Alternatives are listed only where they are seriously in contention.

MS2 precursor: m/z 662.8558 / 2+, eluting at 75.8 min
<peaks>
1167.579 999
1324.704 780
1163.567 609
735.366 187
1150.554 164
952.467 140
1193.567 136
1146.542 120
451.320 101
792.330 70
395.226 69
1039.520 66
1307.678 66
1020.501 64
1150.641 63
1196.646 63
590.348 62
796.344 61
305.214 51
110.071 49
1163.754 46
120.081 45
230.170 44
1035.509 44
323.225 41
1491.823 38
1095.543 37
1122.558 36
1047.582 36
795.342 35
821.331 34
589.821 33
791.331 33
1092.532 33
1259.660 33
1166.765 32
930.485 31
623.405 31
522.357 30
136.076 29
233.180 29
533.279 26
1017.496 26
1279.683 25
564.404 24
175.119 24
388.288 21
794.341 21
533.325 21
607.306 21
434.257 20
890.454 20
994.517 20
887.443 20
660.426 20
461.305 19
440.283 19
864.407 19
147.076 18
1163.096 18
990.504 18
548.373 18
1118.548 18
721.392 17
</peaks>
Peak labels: y1 +Q at 147.076; y5 at 607.306; y7 +AG at 735.366; y8 +E at 864.407; b2 +[+304.2071]-GV at 461.305; b3 +E at 590.348; b7 at 952.467; precursor at 1324.704; tag ion at 305.214
Top candidate: [+304.2071]-GVEAGPDLLQ and a sodium ion in place of a proton (+21.982 Da), position not fixed by the fragments
Assignment confidence: 40%

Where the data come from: Sample from Rattus norvegicus. Sample details: material: hippocampus; time: aged (70 weeks old at start); tmt mix: ethanol gavage and water gavage rats; fraction: 14. Proteolysis was carried out with trypsin. The mass spectrometer used for acquisition was Q Exactive HF.